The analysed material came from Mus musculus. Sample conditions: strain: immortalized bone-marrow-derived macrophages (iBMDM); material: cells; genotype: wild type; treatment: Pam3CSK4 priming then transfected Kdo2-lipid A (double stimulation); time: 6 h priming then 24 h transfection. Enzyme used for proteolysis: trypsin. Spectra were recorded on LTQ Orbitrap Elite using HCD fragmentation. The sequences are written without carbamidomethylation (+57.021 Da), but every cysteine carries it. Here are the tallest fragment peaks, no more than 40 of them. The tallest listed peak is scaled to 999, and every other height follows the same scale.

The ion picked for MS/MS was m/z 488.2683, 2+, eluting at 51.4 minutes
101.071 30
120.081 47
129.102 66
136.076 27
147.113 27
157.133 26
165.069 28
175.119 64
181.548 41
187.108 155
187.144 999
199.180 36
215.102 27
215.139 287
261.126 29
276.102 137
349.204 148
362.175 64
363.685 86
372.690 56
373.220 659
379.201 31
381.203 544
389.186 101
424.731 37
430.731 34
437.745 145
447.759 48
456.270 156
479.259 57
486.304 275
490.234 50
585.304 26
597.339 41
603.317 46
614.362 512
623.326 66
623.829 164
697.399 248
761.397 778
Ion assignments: 187.144 is a2; 761.397 is y6; 373.220 is y3; 381.203 is y6^2; 614.362 is y5; 215.139 is b2; 486.304 is y4; 697.399 is y6-CH4SO; 456.270 is precursor-CH4SO^2; 349.204 is y6-CH4SO^2; 437.745 is y7^2; 276.102 is int. M[Oxidation]Q; 389.186 is int. LM[Oxidation]Q; 362.175 is b3; 175.119 is y1; 479.259 is precursor-H2O^2; 372.690 is y6-NH3^2; 490.234 is b4; 603.317 is b5; 597.339 is y5-NH3; 101.071 is immonium Q; 261.126 is int. LM[Oxidation]; 585.304 is b5-H2O
Sequences that fit:
  TLM[Oxidation]QLPTR [firm]
Chemical formula: C41H74N12O13S; Monoisotopic mass: 974.5219 Da; Mass error: +0.1 ppm; Backbone bonds with an ion: 6 of 7; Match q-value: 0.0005; Protein: Eukaryotic translation initiation factor 3 subunit B (Eif3b, Q8JZQ9); Protein positions: 483-490; Protein's organism: Mus musculus; Residues the ladder does not order: P6-T7